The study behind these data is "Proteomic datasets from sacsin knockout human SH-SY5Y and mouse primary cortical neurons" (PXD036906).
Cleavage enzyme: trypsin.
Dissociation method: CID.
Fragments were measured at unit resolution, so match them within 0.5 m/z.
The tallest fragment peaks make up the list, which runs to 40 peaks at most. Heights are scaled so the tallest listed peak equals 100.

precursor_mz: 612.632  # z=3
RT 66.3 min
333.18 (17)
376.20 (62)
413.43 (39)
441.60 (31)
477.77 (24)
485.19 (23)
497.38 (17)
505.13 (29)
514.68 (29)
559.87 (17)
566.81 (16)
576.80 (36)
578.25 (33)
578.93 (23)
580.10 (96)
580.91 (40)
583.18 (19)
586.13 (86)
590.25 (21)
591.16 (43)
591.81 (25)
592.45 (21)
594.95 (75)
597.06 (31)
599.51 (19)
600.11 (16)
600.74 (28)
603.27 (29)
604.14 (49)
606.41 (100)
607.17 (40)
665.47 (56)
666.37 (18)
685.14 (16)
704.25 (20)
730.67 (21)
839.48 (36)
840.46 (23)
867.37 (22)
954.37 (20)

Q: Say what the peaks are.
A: y3²⁺ at 333.18 | y1 at 376.20 | y4²⁺ at 413.43 | y5²⁺ at 441.60 | b6²⁺ at 477.77 | y6²⁺ at 485.19 | b7-H2O²⁺ at 497.38 | y2 at 505.13 | y7²⁺ at 566.81 | b8²⁺ at 586.13 | b3 at 590.25 | y3 at 665.47 | b4 at 704.25 | b10²⁺ at 730.67 | b5 at 867.37 | b6 at 954.37

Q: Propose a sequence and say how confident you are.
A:
* [TMT6plex]-NFVNYSGC[Carbamidomethyl]C[Carbamidomethyl]EK[TMT6plex] [99%]

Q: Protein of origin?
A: E3 ubiquitin-protein ligase RNF34 (Rnf34, Q99KR6), residues 283 to 293.

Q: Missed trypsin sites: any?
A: No, none.

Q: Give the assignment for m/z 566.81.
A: The signal at m/z 566.81 corresponds to y7²⁺, namely the last 7 residues (YSGCCEK), charge 2+.